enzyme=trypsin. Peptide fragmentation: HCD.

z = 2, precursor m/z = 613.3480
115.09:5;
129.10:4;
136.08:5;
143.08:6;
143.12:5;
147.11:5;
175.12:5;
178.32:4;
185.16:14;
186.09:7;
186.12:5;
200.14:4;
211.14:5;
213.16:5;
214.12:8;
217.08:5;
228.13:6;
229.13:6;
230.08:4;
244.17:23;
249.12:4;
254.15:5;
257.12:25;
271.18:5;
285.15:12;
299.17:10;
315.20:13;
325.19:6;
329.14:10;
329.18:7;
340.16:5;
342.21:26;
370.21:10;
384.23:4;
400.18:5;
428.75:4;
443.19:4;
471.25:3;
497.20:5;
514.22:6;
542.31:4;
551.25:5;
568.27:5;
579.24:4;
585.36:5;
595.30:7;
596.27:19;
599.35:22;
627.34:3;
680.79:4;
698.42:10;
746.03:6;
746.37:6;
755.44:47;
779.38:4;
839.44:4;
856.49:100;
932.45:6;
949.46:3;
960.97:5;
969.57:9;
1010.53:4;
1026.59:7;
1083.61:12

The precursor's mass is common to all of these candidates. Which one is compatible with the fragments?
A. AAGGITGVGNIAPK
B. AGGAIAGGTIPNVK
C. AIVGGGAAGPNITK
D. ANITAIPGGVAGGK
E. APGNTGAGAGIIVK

Option A. Looking at matched b and y ions, we get 17 for A, 7 for B, 1 for C, 5 for D and 2 for E.

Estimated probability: 99%
Ions assigned: 147.11 y1, 244.17 y2, 315.20 y3, 599.35 y6, 698.42 y7, 755.44 y8, 856.49 y9, 428.75 y9++, 969.57 y10, 1026.59 y11, 1083.61 y12, 542.31 y12++, 143.08 b2, 257.12 b4, 370.21 b5, 471.25 b6, 627.34 b8, 129.10 y1-H2O, 115.09 a2, 229.13 a4, 342.21 a5, 186.09 internal-AGG, 200.14 internal-NI-CO, 214.12 internal-GVG, 228.13 internal-NI, 285.15 internal-GNI, 299.17 internal-NIA, 329.18 internal-GGIT, 384.23 internal-VGNI